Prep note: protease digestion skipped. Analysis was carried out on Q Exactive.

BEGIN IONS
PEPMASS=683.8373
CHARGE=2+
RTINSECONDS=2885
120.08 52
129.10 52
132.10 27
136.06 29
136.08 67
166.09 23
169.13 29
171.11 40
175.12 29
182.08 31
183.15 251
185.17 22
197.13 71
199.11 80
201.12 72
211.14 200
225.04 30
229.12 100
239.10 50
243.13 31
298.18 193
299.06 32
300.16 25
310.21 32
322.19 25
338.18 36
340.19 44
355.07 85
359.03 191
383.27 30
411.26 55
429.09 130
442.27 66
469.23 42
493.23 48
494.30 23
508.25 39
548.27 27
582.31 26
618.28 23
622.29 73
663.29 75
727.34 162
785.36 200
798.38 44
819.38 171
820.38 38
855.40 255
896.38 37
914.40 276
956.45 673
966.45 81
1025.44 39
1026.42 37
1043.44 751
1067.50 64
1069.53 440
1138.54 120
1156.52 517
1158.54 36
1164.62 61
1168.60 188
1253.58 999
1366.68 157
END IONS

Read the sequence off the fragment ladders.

Precursor neutral mass is 1365.660 Da (m/z 683.8373, charge state 2+).

y ladder, starting at 19.018 for water plus a proton, read from the C-terminus:
y1 166.09: +147.07 = F
y2 322.19: +156.10 = R
y ion 508.25: +186.06 = a gap consistent with W, or A + D, or E + G
y ion 622.29: +114.04 = N
y ion 785.36: +163.07 = Y
y ion 914.40: +129.04 = E
y ion 1043.44: +129.04 = E
y ion 1156.52: +113.08 = L/I
y ion 1253.58: +97.06 = P
Mass difference, last y ion to MH+: 113.09 = L/I

We read the b series from the N-terminus, starting from a proton (1.007):
b2 211.14: +210.13 = a gap consistent with L/I + P
b ion 582.31: +371.17 = an unresolved gap

From these steps alone: LPLEEYN<gap 186.06>RF. L stands for leucine or isoleucine, which have the same mass.

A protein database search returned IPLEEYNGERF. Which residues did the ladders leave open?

186.06 = GE (calculated 186.064)
Whole peptide: calculated 1365.656 Da, measured 1365.660.

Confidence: high
Interpreted peaks:
120.08	imm. F
136.08	imm. Y
166.09	y1
183.15	a2
211.14	b2
243.13	int LE
322.19	y2
340.19	int PLE
469.23	int PLEE
508.25	y4
582.31	b5
618.28	y10-18^2
622.29	y5
785.36	y6
896.38	y7-18
914.40	y7
1025.44	y8-18
1026.42	y8-17
1043.44	y8
1156.52	y9
1253.58	y10